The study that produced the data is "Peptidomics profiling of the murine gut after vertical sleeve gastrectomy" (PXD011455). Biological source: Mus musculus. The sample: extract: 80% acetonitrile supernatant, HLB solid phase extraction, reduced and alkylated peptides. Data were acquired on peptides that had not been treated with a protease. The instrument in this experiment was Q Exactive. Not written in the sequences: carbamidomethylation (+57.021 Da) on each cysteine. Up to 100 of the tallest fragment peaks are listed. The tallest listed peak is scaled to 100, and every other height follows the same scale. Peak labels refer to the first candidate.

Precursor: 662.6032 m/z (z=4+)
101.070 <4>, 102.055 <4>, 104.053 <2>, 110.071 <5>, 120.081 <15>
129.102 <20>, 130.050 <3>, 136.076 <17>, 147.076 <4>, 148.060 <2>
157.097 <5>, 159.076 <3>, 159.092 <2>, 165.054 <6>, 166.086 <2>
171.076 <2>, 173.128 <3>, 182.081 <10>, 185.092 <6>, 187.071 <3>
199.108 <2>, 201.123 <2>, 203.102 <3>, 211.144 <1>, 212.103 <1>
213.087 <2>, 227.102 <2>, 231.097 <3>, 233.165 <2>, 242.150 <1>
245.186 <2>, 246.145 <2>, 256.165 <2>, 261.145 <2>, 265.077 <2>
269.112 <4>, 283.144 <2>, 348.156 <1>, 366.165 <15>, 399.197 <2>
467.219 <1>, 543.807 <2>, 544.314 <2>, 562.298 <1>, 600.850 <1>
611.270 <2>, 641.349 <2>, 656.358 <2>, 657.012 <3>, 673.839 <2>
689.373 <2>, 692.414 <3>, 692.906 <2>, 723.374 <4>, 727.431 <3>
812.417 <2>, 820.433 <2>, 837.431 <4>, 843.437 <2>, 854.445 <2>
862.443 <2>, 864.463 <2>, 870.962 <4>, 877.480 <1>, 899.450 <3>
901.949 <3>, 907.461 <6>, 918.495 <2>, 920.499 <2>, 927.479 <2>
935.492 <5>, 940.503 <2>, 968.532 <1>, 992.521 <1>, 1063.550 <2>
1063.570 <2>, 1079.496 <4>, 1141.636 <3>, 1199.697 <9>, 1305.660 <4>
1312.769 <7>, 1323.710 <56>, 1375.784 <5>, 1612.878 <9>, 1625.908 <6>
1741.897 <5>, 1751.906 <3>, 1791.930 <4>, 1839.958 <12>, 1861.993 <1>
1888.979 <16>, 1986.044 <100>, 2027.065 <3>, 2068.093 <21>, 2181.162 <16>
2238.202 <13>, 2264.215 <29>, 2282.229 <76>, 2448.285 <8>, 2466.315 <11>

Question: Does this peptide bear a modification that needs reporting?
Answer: No, none to report.

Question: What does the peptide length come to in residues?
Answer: Its length is 24 residues.

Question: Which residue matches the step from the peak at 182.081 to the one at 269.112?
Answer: The distance between the peaks is 87.031, which fits the residue mass of serine (S), 87.032.

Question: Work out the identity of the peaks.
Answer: 182.081: y1 +Y, 269.112: y2 +S, 366.165: y3 +P, 907.461: y8, 157.097: b2 +VG, 256.165: b3 +V, 543.807: b10²⁺, 1199.697: b11 +I, 1312.769: b12 +I, 692.414: b13²⁺ +A, 1612.878: b15 +ND, 2068.093: b19, 2282.229: b21 +IT, 2466.315: b23 +PS, 348.156: y3-H2O, 2264.215: b21-H2O, 2448.285: b23-H2O, 129.102: a2, 185.092: int. PS, 199.108: int. TP, 101.070: Imm-Q, 102.055: Imm-E, 120.081: Imm-F, 136.076: Imm-Y

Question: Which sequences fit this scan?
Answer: VGVFKNGRVEIIANDQGNRITPSY
Certainty: 99%

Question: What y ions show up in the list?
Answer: y1, y2, y3 and y8.

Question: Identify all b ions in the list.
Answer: b2, b3, b10, b11, b12, b13, b15, b19, b21 and b23.

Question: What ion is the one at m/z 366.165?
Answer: m/z 366.165 is labelled y3, which refers to the last 3 residues (PSY), charge 1+.

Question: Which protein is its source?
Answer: Endoplasmic reticulum chaperone BiP (Hspa5, P20029), residues 43 to 66.